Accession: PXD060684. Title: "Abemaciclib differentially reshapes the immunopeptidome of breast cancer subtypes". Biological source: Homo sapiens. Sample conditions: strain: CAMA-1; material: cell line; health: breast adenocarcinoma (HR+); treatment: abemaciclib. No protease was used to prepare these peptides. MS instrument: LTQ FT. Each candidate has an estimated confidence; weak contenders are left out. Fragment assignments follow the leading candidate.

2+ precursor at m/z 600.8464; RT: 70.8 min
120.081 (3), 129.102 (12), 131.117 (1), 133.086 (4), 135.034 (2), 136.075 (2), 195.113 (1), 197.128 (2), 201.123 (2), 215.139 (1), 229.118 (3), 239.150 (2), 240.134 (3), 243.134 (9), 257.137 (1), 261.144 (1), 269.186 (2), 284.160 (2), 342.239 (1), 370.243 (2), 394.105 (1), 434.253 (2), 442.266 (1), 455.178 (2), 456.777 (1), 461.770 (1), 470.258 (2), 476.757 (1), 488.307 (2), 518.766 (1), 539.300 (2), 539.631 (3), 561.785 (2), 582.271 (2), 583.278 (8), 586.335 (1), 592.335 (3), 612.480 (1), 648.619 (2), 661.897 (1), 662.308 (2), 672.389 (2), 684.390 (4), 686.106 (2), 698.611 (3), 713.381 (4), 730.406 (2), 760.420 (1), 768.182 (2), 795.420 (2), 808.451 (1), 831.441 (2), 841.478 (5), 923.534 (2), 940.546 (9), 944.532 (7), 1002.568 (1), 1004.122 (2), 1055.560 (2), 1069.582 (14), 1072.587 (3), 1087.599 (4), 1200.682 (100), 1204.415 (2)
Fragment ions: 261.144 [y2 +EL] | 488.307 [y4 +KV] | 831.441 [y7 +DDL] | 944.532 [y8 +L] | 1072.587 [y9 +Q] | 370.243 [b3 +KQL] | 713.381 [b6 +DDL] | 841.478 [b7 +K] | 940.546 [b8 +V] | 1069.582 [b9 +E] | 243.134 [y2-H2O] | 1055.560 [y9-NH3] | 239.150 [b2-H2O] | 240.134 [b2-NH3] | 583.278 [b5-NH3] | 461.770 [b8-H2O(2+)] | 592.335 [precursor-NH3(2+)] | 1200.682 [precursor]
Matches:
  KQLDDLKVEL, probability 0.99
PTMs: none
Calculated mass: 1199.6762 Da
Precursor error: +1.7 ppm
Cleavages seen: 7 of 9
Residues the ladder does not order: D4-L6